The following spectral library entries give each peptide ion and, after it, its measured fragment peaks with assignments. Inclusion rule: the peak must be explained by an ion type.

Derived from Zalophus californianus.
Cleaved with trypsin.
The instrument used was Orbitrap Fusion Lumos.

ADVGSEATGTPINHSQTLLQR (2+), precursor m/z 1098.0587
ion at 175.119, 12 [y1]
ion at 303.178, 6 [y2]
ion at 345.141, 4 [internal GSEA]
ion at 416.263, 8 [y3]
ion at 529.350, 4 [y4]
ion at 541.227, 7 [b6-H2O]
ion at 559.237, 7 [b6]
ion at 612.266, 5 [b7-H2O]
ion at 630.279, 5 [b7]
ion at 630.396, 6 [y5]
ion at 653.866, 15 [y11^2]
ion at 731.328, 4 [b8]
ion at 758.455, 7 [y6]
ion at 783.425, 7 [y14^2]
ion at 818.943, 6 [y15^2]
ion at 845.487, 28 [y7]
ion at 871.385, 4 [b10-H2O]
ion at 982.547, 24 [y8]
ion at 996.514, 6 [y19-NH3^2]
ion at 1005.036, 5 [y19^2]
ion at 1005.535, 7 [y19^2 M+1]
ion at 1079.567, 4 [y9-NH3]
ion at 1089.052, 8 [p-H2O^2]
ion at 1209.683, 5 [y10]
ion at 1289.708, 10 [y11-NH3]
ion at 1306.728, 100 [y11]
ion at 1407.776, 8 [y12]
ion at 1447.786, 5 [y13-NH3]
ion at 1464.797, 32 [y13]
ion at 1565.843, 27 [y14]
ion at 1636.883, 13 [y15]
ion at 1765.920, 5 [y16]
Match confidence: confident

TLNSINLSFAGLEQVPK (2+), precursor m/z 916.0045
ion at 147.113, 27 [y1]
ion at 187.145, 75 [a2]
ion at 202.083, 38 [internal NS]
ion at 215.140, 56 [b2]
ion at 228.135, 21 [internal LN]
ion at 244.167, 100 [y2]
ion at 297.158, 65 [internal LNS-H2O]
ion at 315.168, 27 [internal LNS]
ion at 329.184, 24 [b3]
ion at 371.196, 20 [internal LEQ]
ion at 398.206, 56 [b4-H2O]
ion at 416.217, 29 [b4]
ion at 770.449, 34 [y7]
ion at 841.488, 31 [y8]
ion at 988.559, 29 [y9]
ion at 1075.592, 75 [y10]
ion at 1188.676, 28 [y11]
ion at 1302.724, 63 [y12]
ion at 1343.684, 37 [b13-NH3]
Match confidence: confident

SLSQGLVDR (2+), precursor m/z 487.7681
ion at 173.128, 100 [a2]
ion at 175.119, 45 [y1]
ion at 201.123, 29 [b2]
ion at 216.098, 10 [internal SQ]
ion at 273.119, 7 [y2-NH3]
ion at 290.146, 6 [y2]
ion at 389.215, 11 [y3]
ion at 502.299, 7 [y4]
ion at 559.324, 56 [y5]
ion at 670.359, 13 [y6-NH3]
ion at 687.386, 24 [y6]
ion at 756.401, 7 [y7-H2O]
ion at 774.411, 83 [y7]
Match confidence: confident

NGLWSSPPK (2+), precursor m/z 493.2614
ion at 129.103, 25 [y1-H2O]
ion at 130.087, 13 [y1-NH3]
ion at 144.077, 14 [a2]
ion at 147.113, 20 [y1]
ion at 159.092, 34 [W immonium]
ion at 172.072, 45 [b2]
ion at 244.167, 21 [y2]
ion at 268.131, 11 [b3-NH3]
ion at 285.157, 35 [b3]
ion at 341.220, 100 [y3]
ion at 428.253, 24 [y4]
ion at 484.255, 8 [p-H2O^2]
ion at 515.285, 32 [y5]
ion at 701.364, 68 [y6]
ion at 814.448, 9 [y7]
ion at 871.469, 7 [y8]
Match confidence: confident